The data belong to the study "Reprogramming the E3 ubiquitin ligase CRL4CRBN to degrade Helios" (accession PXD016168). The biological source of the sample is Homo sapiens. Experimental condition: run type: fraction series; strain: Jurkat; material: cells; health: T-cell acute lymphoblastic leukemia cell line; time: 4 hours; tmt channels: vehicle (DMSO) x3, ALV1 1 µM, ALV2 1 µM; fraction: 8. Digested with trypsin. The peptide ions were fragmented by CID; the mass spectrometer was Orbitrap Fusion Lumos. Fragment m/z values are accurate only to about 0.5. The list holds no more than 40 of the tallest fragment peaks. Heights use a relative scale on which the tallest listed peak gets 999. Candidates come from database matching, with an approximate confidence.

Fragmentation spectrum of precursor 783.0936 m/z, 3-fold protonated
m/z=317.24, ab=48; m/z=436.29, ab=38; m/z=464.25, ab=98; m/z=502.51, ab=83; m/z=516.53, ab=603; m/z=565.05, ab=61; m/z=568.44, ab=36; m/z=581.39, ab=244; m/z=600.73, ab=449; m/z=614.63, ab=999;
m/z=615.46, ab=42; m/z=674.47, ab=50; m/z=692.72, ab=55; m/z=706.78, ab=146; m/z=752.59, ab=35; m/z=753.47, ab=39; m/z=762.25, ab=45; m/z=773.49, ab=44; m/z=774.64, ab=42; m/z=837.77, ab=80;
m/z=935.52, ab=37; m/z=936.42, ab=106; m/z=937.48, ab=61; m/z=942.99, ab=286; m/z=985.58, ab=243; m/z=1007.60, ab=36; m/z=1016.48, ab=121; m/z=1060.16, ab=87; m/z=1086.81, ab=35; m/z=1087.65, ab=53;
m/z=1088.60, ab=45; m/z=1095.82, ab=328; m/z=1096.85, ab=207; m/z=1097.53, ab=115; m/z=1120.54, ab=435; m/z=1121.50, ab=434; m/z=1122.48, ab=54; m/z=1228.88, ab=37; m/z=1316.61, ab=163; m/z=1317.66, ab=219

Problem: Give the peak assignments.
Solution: {"936.42": "y8", "1120.54": "y10", "1316.61": "y12", "837.77": "y13^2", "942.99": "y15^2", "1016.48": "y16^2", "317.24": "b1", "464.25": "b2", "674.47": "b4", "516.53": "b5^2", "565.05": "b6^2", "614.63": "b7^2", "706.78": "b9^2", "935.52": "b13^2", "436.29": "a2", "937.48": "y8 isotope"}

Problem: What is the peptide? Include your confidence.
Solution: (tmt)-SFPIK(tmt)PVPSPSWSGSC(cam)R, near certain

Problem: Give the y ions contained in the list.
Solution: y8, y10, y12, y13, y15 and y16.

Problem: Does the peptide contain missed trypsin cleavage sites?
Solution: Count: 0.